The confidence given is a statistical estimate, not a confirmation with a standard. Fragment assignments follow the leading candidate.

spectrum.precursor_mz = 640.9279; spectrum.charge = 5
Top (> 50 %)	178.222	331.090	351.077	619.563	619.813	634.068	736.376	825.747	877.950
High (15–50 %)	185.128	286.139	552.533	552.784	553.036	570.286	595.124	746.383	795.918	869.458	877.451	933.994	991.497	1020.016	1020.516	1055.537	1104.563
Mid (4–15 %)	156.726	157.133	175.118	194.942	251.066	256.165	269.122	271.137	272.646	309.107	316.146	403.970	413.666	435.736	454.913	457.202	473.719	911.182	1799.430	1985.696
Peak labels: 736.376 = y19³⁺, 825.747 = y23³⁺, 877.950 = y14²⁺+i, 1020.516 = y17²⁺+i, 877.451 = y14²⁺, 869.458 = y7, 1020.016 = y17²⁺, 746.383 = y12²⁺, 795.918 = y13²⁺, 933.994 = y15²⁺, 1055.537 = y18²⁺, 185.128 = b2, 570.286 = b6, 991.497 = y16²⁺, 286.139 = int(GEV), 271.137 = int(AAQ), 256.165 = b3, 454.913 = y11³⁺, 269.122 = int(GPGG), 175.118 = y1, 157.133 = a2
Peptide candidates:
1. LAAQGEVGPGGGPAGDLYVEVHEKPHDVFVR (confident)
PTMs: none; Elemental formula: C143H218N40O44; Calculated monoisotopic mass: 3199.6051 Da; Precursor error: -0.6 ppm; Source protein: Chaperone protein DnaJ (dnaJ2, I7GCC0); Taxon: Mycolicibacterium smegmatis; Neutral mass: 3199.603 Da

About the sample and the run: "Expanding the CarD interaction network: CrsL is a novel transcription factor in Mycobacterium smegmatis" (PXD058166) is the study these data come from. Sample organism: Mycolicibacterium smegmatis. Conditions of this sample: material: cells; genotype: CarD-FLAG; treatment: anhydrotetracycline induction; dose: 1 ng/mL anhydrotetracycline; time: stationary phase (24 h); medium: Middlebrook 7H9 with 0.2% glycerol and 0.05% Tween 80; extract: anti-FLAG immunoprecipitation eluate. Digestion of the proteins employed trypsin. Instrument: Orbitrap Fusion Lumos, HCD.